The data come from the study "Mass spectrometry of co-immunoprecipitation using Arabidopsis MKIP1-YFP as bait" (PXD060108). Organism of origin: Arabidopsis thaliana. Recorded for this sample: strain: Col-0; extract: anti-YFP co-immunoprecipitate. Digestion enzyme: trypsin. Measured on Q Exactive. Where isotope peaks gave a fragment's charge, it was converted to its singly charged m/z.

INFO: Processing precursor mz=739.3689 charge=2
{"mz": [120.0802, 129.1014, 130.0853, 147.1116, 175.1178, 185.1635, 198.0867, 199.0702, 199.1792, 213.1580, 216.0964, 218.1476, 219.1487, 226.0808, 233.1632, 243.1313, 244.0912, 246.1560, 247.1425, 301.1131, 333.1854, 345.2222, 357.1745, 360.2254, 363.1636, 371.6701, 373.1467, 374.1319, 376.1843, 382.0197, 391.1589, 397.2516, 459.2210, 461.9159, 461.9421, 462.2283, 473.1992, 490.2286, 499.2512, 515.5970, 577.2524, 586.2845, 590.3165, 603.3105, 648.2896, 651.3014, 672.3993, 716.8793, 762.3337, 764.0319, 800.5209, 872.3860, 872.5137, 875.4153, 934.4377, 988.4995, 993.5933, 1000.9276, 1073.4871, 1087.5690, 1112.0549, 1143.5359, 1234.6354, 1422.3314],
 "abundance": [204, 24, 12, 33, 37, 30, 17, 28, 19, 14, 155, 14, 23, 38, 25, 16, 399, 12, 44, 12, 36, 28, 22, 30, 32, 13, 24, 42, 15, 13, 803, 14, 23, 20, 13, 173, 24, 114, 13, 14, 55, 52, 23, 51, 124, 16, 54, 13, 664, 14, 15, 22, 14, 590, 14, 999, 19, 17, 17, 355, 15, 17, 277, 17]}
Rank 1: NEFVLINADDTAR
ID confidence: 55%
Also possible: NEFVLINADESAR, probability 35%
Different peptides fit this precursor.
Neutral mass: 1476.723 Da
Labelled peaks under the best match: {"175.1178": "y1+", "246.1560": "y2+", "462.2283": "y4+", "577.2524": "y5+", "648.2896": "y6+", "762.3337": "y7+", "875.4153": "y8+", "988.4995": "y9+", "1087.5690": "y10+", "1234.6354": "y11+", "244.0912": "b2+", "391.1589": "b3+", "490.2286": "b4+", "603.3105": "b5+", "226.0808": "b2-H2O+", "373.1467": "b3-H2O+", "374.1319": "b3-NH3+", "473.1992": "b4-NH3+", "586.2845": "b5-NH3+", "216.0964": "a2+", "363.1636": "a3+", "185.1635": "internal-VL-CO", "213.1580": "internal-VL", "219.1487": "internal-FV-CO", "247.1425": "internal-FV", "301.1131": "internal-NAD", "360.2254": "internal-FVL", "376.1843": "internal-EFV", "120.0802": "F immonium"}